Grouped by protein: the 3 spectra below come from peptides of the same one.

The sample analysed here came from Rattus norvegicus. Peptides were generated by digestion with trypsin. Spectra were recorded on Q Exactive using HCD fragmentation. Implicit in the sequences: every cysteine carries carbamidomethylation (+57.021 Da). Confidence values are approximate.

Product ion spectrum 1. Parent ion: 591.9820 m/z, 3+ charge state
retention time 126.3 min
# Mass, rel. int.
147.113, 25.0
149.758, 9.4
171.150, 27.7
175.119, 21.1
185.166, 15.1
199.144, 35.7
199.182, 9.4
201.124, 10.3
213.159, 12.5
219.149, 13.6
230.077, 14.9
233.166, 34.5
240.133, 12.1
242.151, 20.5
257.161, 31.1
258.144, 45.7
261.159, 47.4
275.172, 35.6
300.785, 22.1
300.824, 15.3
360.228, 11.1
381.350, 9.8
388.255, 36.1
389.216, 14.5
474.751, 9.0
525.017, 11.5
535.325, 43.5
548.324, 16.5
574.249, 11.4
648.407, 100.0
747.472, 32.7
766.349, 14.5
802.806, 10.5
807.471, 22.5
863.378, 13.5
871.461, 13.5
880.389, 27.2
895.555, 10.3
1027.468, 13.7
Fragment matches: 147.113 (y1) | 275.172 (y2) | 388.255 (y3) | 535.325 (y4) | 648.407 (y5) | 747.472 (y6) | 766.349 (b6) | 880.389 (b7) | 1027.468 (b8) | 257.161 (y2-H2O) | 258.144 (y2-NH3) | 863.378 (b7-NH3) | 185.166 (internal VL-CO) | 213.159 (internal VL) | 230.077 (internal ND) | 233.166 (internal LF-CO) | 242.151 (internal LQ) | 261.159 (internal LF) | 360.228 (internal FVL) | 389.216 (internal FLQ)
What it could be: {"FKNFNDNFVLFLQK": 0.99}

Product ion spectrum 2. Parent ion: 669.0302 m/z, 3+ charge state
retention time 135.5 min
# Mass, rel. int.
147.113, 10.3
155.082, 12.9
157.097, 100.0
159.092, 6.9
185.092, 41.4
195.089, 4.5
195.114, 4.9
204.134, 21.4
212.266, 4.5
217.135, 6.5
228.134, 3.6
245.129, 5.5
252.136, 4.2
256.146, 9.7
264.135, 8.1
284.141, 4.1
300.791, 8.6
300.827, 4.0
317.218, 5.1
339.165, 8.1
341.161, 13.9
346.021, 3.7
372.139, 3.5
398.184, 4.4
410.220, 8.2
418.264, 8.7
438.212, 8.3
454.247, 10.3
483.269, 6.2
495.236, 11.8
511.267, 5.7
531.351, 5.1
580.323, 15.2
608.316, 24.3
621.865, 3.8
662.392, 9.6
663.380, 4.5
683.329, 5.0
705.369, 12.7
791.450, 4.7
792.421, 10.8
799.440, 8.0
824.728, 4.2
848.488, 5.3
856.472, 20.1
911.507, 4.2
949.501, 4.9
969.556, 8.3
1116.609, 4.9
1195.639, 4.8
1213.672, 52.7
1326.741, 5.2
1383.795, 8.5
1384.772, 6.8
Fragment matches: 147.113 (y1) | 204.134 (y2) | 317.218 (y3) | 418.264 (y4) | 531.351 (y5) | 662.392 (y6) | 799.440 (y7) | 856.472 (y8) | 969.556 (y9) | 1116.609 (y10) | 1213.672 (y11) | 1326.741 (y12) | 1383.795 (y13) | 185.092 (b2) | 339.165 (b4) | 264.135 (b3-H2O) | 157.097 (a2) | 155.082 (internal PG) | 195.089 (internal GH) | 195.114 (internal PP) | 217.135 (internal PF-CO) | 245.129 (internal PF) | 252.136 (internal PPG) | 256.146 (internal PW-CO) | 284.141 (internal PW) | 341.161 (internal GPW) | 398.184 (internal GPWG) | 438.212 (internal PGPW) | 454.247 (internal PWGL) | 495.236 (internal PGPWG) | 608.316 (internal PGPWGL) | 683.329 (internal PFIGHM) | 159.092 (immonium W)
What it could be: {"SPPGPWGLPFIGHMLTLGK": 0.99}

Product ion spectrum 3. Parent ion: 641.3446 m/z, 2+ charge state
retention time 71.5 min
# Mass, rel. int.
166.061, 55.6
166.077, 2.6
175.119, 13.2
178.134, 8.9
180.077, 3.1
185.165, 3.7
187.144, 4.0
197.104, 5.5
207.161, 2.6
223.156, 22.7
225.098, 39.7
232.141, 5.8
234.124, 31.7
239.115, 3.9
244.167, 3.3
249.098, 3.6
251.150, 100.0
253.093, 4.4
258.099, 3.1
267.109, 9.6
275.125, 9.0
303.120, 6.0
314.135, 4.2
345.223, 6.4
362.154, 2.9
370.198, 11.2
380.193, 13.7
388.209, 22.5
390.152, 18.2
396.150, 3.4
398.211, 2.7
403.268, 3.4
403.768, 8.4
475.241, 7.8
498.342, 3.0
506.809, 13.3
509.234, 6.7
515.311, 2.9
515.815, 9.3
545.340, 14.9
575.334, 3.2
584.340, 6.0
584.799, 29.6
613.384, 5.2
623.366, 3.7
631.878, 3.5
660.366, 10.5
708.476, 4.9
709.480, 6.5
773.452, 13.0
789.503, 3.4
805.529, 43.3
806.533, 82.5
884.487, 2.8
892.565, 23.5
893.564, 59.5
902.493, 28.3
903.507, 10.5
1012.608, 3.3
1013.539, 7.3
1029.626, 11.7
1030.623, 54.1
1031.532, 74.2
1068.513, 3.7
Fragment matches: 175.119 (y1) | 232.141 (y2) | 345.223 (y3) | 545.340 (y5) | 660.366 (y6) | 773.452 (y7) | 902.493 (y8) | 1031.532 (y9) | 584.799 (y10(2+)) | 251.150 (b2) | 380.193 (b3) | 509.234 (b4) | 884.487 (y8-H2O) | 223.156 (a2) | 396.150 (internal HEE)
What it could be: {"IHEELDTVIGR": 0.99}
Probable co-eluting peptide: IHHSPPLPILR, charge 2, m/z 640.39; its peaks: 388.209 (b3) | 475.241 (b4) | 498.342 (y4) | 708.476 (y6) | 805.529 (y7) | 892.565 (y8) | 1029.626 (y9)

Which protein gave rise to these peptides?
Cytochrome P450 1A2 (Cyp1a2, P04799).

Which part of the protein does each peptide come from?
SPPGPWGLPFIGHMLTLGK (40-58), FKNFNDNFVLFLQK (252-265), IHEELDTVIGR (341-351).

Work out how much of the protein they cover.
9%, that is 44 of 513 residues.